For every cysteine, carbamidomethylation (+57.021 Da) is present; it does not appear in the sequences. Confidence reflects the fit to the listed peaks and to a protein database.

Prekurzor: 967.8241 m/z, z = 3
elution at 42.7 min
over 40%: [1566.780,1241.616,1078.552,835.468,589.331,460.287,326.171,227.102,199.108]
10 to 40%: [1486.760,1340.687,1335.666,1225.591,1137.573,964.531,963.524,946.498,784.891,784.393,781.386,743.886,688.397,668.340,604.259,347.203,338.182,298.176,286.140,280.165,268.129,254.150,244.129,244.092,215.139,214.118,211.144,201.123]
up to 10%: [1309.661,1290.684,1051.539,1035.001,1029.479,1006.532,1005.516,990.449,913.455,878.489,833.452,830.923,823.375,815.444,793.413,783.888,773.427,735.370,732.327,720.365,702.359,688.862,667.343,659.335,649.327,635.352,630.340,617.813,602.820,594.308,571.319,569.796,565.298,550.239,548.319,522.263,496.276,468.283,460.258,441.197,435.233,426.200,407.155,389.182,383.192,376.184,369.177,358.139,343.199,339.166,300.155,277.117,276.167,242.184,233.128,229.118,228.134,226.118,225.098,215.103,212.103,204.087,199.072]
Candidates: {"TPSPISHLKDQMPEVYDQFVEIATR": "confident"}
Chemical formula: C129H201N33O41S
Theoretical neutral mass: 2900.4378 Da
Precursor mass error: +4.3 ppm
Intensity explained: 76%
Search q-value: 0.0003
Order not shown by the fragments: T1-P2, S6-H7, K9-Q11, T24-R25
Peak identities: 199.108 [b2]; 201.123 [int. IS]; 211.144 [int. PI]; 225.098 [int. SH]; 227.102 [int. PE]; 229.118 [int. EV]; 242.184 [int. LK]; 244.092 [int. DQ]; 244.129 [int. KD]; 268.129 [b3-H2O]; 276.167 [y2]; 280.165 [int. SPI-H2O]; 286.140 [b3]; 298.176 [int. SPI]; 326.171 [int. PEV]; 338.182 [int. ISH]; 347.203 [y3]; 376.184 [int. FVE]; 383.192 [b4]; 407.155 [int. YDQ]; 435.233 [int. PISH]; 460.287 [y4]; 468.283 [a5]; 496.276 [b5]; 548.319 [int. PISHL]; 565.298 [b6-H2O]; 571.319 [y5-H2O]; 589.331 [y5]; 594.308 [b11-NH3++]; 602.820 [b11++]; 604.259 [int. PEVYD]; 659.335 [b12-H2O++]; 668.340 [b12++]; 688.397 [y6]; 702.359 [b7-H2O]; 720.365 [b7]; 735.370 [y12++]; 781.386 [b14++]; 783.888 [y13++]; 815.444 [b8-H2O]; 830.923 [b15++]; 833.452 [b8]; 835.468 [y7]; 946.498 [y8-NH3]; 963.524 [y8]; 964.531 [y8 M+1]; 1035.001 [y17++]; 1078.552 [y9]; 1241.616 [y10]; 1335.666 [b12]; 1340.687 [y11]; 1566.780 [y13]

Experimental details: Digestion was done with trypsin. Measured on Q Exactive (HCD).